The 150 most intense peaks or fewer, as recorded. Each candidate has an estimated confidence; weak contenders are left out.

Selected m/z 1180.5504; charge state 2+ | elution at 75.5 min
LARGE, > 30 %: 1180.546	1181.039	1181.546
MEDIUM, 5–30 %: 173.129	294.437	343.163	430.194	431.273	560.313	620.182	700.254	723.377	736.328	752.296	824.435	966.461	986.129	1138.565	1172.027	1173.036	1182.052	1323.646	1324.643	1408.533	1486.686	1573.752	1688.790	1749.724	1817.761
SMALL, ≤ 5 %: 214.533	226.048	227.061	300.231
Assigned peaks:
y3 +QRK: 431.273
y4 +E: 560.313
y5 +Y: 723.377
y6 +T: 824.435
y8 +QW: 1138.565
y10 +GQ: 1323.646
y11 +Y: 1486.686
y12 +S: 1573.752
y13 +D: 1688.790
b4: 430.194
a2: 173.129
precursor-NH3++: 1172.027
precursor++: 1180.546
internal-NDL: 343.163
precursor++ 13C: 1181.039
precursor++ 13C2: 1181.546
precursor++ 13C3: 1182.052
y10 13C: 1324.643
Candidate peptides:
* TVNDLEDSYGQQWTYEQRK (prob. 0.90)
Molecular formula: C102H150N28O37; Monoisotopic mass: 2359.0717 Da; Matched intensity: 80%; Cleavages seen: 10 of 18; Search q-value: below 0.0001; Protein match: Sodium/potassium-transporting ATPase subunit alpha-3 (Atp1a3, Q6PIC6); Neutral mass: 2359.086 Da; Order not shown by the fragments: T1-D4, L5-E6, G10-Q11, Q12-W13, Q17-K19

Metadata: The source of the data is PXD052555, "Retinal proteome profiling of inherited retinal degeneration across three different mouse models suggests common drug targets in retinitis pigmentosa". The sample analysed here came from Mus musculus. Recorded for this sample: material: retina; genotype: Pde6b rd10 homozygous; health: retinitis pigmentosa model; time: postnatal day 38; setting: dark rearing to postnatal day 28, then cyclic light rearing for 9 days; sex: male. The proteins underwent trypsin digestion. Acquired on Q Exactive with HCD.